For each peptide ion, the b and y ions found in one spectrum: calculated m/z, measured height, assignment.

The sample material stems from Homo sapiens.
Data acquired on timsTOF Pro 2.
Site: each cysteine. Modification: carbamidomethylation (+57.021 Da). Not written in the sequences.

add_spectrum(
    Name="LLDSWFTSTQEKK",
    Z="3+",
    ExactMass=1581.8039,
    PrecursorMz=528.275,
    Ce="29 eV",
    peak_list={227.1754: (90, "b(2)"), 275.2078: (36, "y(2)"), 360.6980: (100, "y(6)^2+"), 404.2504: (91, "y(3)"), 411.2218: (45, "y(7)^2+"), 484.7560: (79, "y(8)^2+"), 532.3090: (64, "y(4)"), 577.7957: (24, "y(9)^2+"), 621.3117: (72, "y(10)^2+"), 633.3566: (60, "y(5)"), 678.8251: (100, "y(11)^2+"), 720.3887: (85, "y(6)"), 735.3672: (39, "y(12)^2+"), 821.4363: (33, "y(7)"), 968.5048: (79, "y(8)"), 1154.5841: (15, "y(9)")}
)

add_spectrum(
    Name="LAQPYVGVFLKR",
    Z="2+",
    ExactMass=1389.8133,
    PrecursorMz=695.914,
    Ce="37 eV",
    peak_list={416.2980: (28, "y(3)"), 563.3664: (9, "y(4)"), 573.3031: (17, "b(5)"), 662.4348: (57, "y(5)"), 719.4563: (57, "y(6)"), 818.5247: (54, "y(7)"), 981.5880: (42, "y(8)"), 1078.6407: (100, "y(9)"), 1206.6993: (23, "y(10)"), 1277.7365: (31, "y(11)")}
)

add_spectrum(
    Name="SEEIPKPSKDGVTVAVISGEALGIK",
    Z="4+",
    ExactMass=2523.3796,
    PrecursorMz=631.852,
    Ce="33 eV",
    peak_list={317.2183: (51, "y(3)"), 346.1245: (100, "b(3)"), 430.3024: (81, "y(4)"), 459.2086: (24, "b(4)"), 501.3395: (93, "y(5)"), 556.2613: (32, "b(5)"), 630.3821: (26, "y(6)"), 684.3563: (22, "b(6)"), 687.4036: (53, "y(7)"), 734.3881: (96, "b(14)^2+"), 769.9067: (29, "b(15)^2+"), 774.4356: (61, "y(8)"), 887.5197: (14, "y(9)"), 919.4989: (12, "b(18)^2+"), 986.5881: (11, "y(10)"), 1057.6252: (12, "y(11)")}
)

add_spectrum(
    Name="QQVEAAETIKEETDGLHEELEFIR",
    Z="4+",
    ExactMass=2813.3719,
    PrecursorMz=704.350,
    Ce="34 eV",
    peak_list={288.2030: (26, "y(2)"), 435.2714: (26, "y(3)"), 536.7747: (46, "y(8)^2+"), 556.2726: (38, "b(5)"), 621.8275: (28, "y(10)^2+"), 627.3097: (79, "b(6)"), 677.3981: (23, "y(5)"), 729.8648: (23, "y(12)^2+"), 794.3861: (41, "y(13)^2+"), 806.4407: (10, "y(6)"), 815.3837: (21, "b(15)^2+"), 858.9074: (77, "y(14)^2+"), 922.9549: (56, "y(15)^2+"), 935.4833: (44, "y(7)"), 979.4969: (67, "y(16)^2+"), 1030.0208: (100, "y(17)^2+"), 1069.4978: (9, "b(19)^2+"), 1094.5420: (53, "y(18)^2+"), 1130.0605: (24, "y(19)^2+"), 1242.6477: (59, "y(10)")}
)

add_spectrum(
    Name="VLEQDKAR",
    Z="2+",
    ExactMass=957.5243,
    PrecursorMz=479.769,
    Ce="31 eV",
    peak_list={374.2510: (39, "y(3)"), 489.2780: (100, "y(4)"), 617.3365: (51, "y(5)"), 746.3792: (93, "y(6)"), 859.4632: (18, "y(7)")}
)

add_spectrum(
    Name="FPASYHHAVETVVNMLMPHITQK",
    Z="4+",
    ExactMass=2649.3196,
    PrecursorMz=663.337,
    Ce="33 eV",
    peak_list={313.6847: (31, "y(5)^2+"), 362.2110: (100, "y(6)^2+"), 376.2191: (31, "y(3)"), 456.2116: (44, "b(8)^2+"), 549.7936: (47, "y(9)^2+"), 570.2671: (35, "b(10)^2+"), 620.7909: (16, "b(11)^2+"), 626.3621: (29, "y(5)"), 703.3198: (38, "b(6)"), 719.8593: (46, "b(13)^2+"), 723.4148: (31, "y(6)"), 776.8808: (42, "b(14)^2+"), 840.3787: (34, "b(7)"), 854.4553: (38, "y(7)"), 870.4628: (20, "y(15)^2+"), 967.5394: (42, "y(8)"), 1098.5798: (15, "y(9)"), 1139.5269: (22, "b(10)"), 1168.0879: (8, "y(20)^2+"), 1212.6228: (26, "y(10)")}
)